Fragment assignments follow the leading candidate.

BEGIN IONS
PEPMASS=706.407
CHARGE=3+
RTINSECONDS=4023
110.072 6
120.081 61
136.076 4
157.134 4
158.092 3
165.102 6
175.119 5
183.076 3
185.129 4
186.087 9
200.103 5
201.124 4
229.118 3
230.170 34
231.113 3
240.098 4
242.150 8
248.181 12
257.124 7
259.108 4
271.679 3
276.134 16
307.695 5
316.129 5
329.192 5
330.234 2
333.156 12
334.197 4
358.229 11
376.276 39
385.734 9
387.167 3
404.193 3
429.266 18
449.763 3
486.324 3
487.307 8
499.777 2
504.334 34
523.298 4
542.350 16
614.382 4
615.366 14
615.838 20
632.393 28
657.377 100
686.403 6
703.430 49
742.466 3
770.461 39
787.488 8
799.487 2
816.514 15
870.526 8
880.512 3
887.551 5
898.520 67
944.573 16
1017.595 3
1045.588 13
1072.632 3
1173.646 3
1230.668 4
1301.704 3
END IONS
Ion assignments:
- 657.38: b4+
- 898.52: b6+
- 120.08: imm(F)
- 703.43: y4+
- 376.28: y1+
- 770.46: b5+
- 230.17: cleaved tag
- 504.33: y2+
- 632.39: y3+
- 429.27: b2+
- 542.35: b3+
- 944.57: y7+
- 276.13: internal QF
- 816.51: y5+
- 615.37: y3-NH3+
- 1045.59: b7+
- 333.16: internal FQG
- 358.23: b1+
- 186.09: internal QG
- 242.15: internal LQ
- 870.53: y6-NH3+
- 487.31: y2-NH3+
- 257.12: internal QQ
- 686.40: y4-NH3+
- 200.10: internal AQ
- 887.55: y6+
- 1230.67: b9+
- 157.13: internal AL-CO
- 614.38: y3-H2O+
- 201.12: internal LD-CO
- 185.13: internal AL
- 1173.65: b8+
- 1072.63: y8+
- 229.12: internal LD
- 1301.70: b10+
- 1017.60: a7+
- 404.19: internal QFQ
- 742.47: a5+
- 158.09: internal QG-CO
- 486.32: y2-H2O+
- 330.23: a1+
- 799.49: y5-NH3+
Interpretation: [TMT6plex]-QALDLQFQGAIAQQK[TMT6plex] (prob. 99%)
Chemical formula: C89[13C]8H159N23[15N]2O27 | Theoretical neutral mass: 2116.2046 Da | Share of listed intensity explained: 85% | Bonds covered: 14 of 14

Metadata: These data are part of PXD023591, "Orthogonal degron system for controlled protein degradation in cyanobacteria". The sample derives from Synechococcus elongatus PCC 7942 = FACHB-805. Sample conditions: strain: PCC 7942; method: TMT labelling, nanoLC-MS/MS Q Exactive HF-X, HCD DDA; mixed conditions: uninduced, 2 h induced, 4 h induced degron system (3 replicates each). Enzyme: trypsin.